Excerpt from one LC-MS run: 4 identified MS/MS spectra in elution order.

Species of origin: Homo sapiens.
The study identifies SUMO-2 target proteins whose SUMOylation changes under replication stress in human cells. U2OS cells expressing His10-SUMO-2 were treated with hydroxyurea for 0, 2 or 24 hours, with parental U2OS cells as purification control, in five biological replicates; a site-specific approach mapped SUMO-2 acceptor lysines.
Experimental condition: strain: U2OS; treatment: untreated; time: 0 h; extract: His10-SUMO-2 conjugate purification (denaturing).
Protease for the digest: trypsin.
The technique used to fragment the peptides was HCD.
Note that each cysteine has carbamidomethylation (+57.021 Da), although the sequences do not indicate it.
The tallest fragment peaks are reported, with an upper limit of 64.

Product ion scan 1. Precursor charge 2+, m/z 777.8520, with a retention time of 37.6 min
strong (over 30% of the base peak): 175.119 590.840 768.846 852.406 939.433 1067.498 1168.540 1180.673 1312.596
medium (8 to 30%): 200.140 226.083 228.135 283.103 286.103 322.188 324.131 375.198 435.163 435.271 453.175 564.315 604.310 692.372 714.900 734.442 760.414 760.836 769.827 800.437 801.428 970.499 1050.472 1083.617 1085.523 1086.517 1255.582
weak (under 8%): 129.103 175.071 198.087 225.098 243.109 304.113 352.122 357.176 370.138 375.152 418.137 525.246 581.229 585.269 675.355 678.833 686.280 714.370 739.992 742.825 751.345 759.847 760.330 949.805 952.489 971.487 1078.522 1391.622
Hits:
1) QNGSTQSCQELFR (99%)
Theoretical neutral mass: 1553.6893 Da | Intensity explained: 54% | Protein: Zinc finger protein 397 (ZNF397, Q8NF99) | Species: Homo sapiens | Order not shown by the fragments: Q1-N2
Identified fragments: 175.12 y1, 225.10 b2-H2O, 226.08 b2-NH3, 243.11 b2, 283.10 b3-NH3, 322.19 y2, 370.14 b4-NH3, 418.14 internal-CQE, 435.27 y3, 525.25 y8-H2O++, 564.32 y4, 675.36 y5-NH3, 686.28 b7-NH3, 692.37 y5, 768.85 p-H2O++, 852.41 y6, 939.43 y7, 1050.47 y8-NH3, 1067.50 y8, 1168.54 y9, 1255.58 y10, 1312.60 y11

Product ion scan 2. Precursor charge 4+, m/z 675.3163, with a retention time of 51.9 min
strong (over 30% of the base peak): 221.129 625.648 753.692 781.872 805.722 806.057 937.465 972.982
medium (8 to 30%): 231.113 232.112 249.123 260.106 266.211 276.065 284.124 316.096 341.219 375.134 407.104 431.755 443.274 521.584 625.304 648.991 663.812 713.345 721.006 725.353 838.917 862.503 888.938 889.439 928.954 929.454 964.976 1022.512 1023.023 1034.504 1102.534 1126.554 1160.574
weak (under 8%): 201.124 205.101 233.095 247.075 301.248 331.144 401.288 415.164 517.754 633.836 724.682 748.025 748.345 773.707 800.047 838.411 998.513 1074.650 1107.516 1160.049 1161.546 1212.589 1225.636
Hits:
1) FTMDCVAPTIHVYEHHENRWR (99%)
Theoretical neutral mass: 2697.2329 Da | Intensity explained: 56% | Protein: ER membrane protein complex subunit 8 (EMC8, O43402) | Species: Homo sapiens | Order not shown by the fragments: F1-T2, Y13-E14, H15-R21
Identified fragments: 205.10 internal-TM-CO, 221.13 a2, 231.11 b2-H2O, 232.11 internal-CV-CO, 233.10 internal-TM, 247.08 internal-MD, 249.12 b2, 260.11 internal-CV, 276.07 internal-DC, 331.14 internal-CVA, 375.13 internal-DCV, 407.10 internal-MDC, 517.75 y7++, 521.58 y11+++, 648.99 y15+++, 663.81 y9++, 713.35 y10++, 773.71 y18+++, 781.87 y11++, 838.41 y12++, 838.92 y12++ M+1, 888.94 y13++, 889.44 y13++ M+1, 928.95 y14-NH3++, 929.45 y14-NH3++ M+1, 937.47 y14++, 972.98 y15++, 1022.51 y16++, 1034.50 y7, 1102.53 y17++, 1160.05 y18++

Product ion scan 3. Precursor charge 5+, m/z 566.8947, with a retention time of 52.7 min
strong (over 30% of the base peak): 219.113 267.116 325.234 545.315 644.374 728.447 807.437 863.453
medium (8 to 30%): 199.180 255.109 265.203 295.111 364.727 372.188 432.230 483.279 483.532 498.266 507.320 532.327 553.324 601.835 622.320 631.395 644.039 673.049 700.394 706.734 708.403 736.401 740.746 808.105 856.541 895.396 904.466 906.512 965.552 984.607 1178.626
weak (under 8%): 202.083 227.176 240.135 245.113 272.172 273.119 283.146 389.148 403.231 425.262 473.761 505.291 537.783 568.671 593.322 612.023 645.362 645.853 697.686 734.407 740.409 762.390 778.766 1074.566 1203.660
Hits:
1) YMNSDTTSPELREHLAQKPVFLPR as its M+1 isotope (90%)
Theoretical neutral mass: 2828.4279 Da | Intensity explained: 36% | Protein: Paired amphipathic helix protein Sin3a (SIN3A, Q96ST3) | Species: Homo sapiens | Order not shown by the fragments: Y1-M2, N3-S4, P9-E10, L11-A16, F21-L22, P23-R24
Identified fragments: 267.12 a2, 272.17 y2, 295.11 b2, 364.73 y6++, 532.33 y4, 568.67 y14+++, 631.40 y5, 644.04 y16+++, 644.37 y16+++ M+1, 673.05 y17+++, 706.73 y18+++, 728.45 y6, 740.41 y19+++, 740.75 y19+++ M+1, 762.39 internal-PELREH, 778.77 y20+++, 856.54 y7, 965.55 y16++, 984.61 y8

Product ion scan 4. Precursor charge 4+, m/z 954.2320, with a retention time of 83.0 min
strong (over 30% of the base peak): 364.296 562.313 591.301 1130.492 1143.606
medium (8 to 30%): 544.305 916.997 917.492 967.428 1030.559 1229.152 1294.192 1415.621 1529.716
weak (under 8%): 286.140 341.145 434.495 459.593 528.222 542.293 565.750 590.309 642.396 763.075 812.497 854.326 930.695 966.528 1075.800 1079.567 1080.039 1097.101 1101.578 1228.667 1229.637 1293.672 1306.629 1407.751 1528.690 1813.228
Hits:
1) [Carbamyl]-FEAHPNDLYVEGLPENIPFRSPSWYGIPRLEK (90%)
Theoretical neutral mass: 3812.8951 Da | Intensity explained: 42% | Protein: General transcription factor II-I (GTF2I, P78347) | Species: Homo sapiens | Order not shown by the fragments: F1-H4, P5-L8, V10-E11, P14-E15, N16-I17, P18-Y25, G26-I27, P28-K32
Identified fragments: 286.14 internal-VEG, 341.15 internal-PEN, 528.22 b4, 565.75 b9++, 642.40 y5, 812.50 y7, 917.00 y15++, 917.49 y15++ M+1, 967.43 b8, 1030.56 y17++, 1130.49 b9, 1143.61 y19++, 1228.67 y21++, 1415.62 b12, 1528.69 b13